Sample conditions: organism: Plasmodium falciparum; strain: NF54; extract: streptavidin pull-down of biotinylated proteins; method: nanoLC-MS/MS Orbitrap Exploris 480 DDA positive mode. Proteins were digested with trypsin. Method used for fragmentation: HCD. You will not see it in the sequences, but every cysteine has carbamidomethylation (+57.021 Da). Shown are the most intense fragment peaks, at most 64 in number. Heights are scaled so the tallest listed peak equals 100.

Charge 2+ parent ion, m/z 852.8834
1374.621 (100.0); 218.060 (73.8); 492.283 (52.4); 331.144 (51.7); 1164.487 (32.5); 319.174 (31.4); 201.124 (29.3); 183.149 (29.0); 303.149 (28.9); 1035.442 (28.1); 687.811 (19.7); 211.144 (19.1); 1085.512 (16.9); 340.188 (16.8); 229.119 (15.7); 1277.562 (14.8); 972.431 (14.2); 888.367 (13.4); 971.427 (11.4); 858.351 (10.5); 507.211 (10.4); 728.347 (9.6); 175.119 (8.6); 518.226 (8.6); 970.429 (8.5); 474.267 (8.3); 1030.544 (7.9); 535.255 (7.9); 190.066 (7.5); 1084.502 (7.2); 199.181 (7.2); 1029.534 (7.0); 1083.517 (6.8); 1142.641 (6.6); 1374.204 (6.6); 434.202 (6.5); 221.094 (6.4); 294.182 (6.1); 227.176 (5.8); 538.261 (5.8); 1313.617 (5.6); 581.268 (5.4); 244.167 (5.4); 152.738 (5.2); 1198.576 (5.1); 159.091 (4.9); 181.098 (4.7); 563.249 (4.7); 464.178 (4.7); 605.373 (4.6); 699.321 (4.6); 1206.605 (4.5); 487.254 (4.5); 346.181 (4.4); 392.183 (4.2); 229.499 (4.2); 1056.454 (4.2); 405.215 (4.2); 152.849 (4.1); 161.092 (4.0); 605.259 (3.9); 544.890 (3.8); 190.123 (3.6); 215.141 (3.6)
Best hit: CGIPLEFCFFDGSR
Estimated confidence: 99%
Modified residues: only the fixed ones
Elemental formula: C76H109N19O22S2
Explained intensity: 59%
Bond coverage: 11 of 13
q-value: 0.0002
Order taken from the database: C1-G2, G12-S13
Identified fragments:
175.119,y1 +R
319.174,y3 +GS
434.202,y4 +D
581.268,y5 +F
728.347,y6 +F
888.367,y7 +C
1035.442,y8 +F
518.226,y8++
1164.487,y9 +E
1277.562,y10 +L
1374.621,y11 +P
687.811,y11++
218.060,b2 +CG
331.144,b3 +I
563.249,y5-H2O
190.066,a2
303.149,a3
183.149,int IP-CO
211.144,int IP
340.188,int PLE
487.254,int PLEF
Probably co-isolated: DIYDILLCYNNMR [z=2] - b2 229.119, b3 392.183, b4 507.211, y7 970.429, y8 1083.517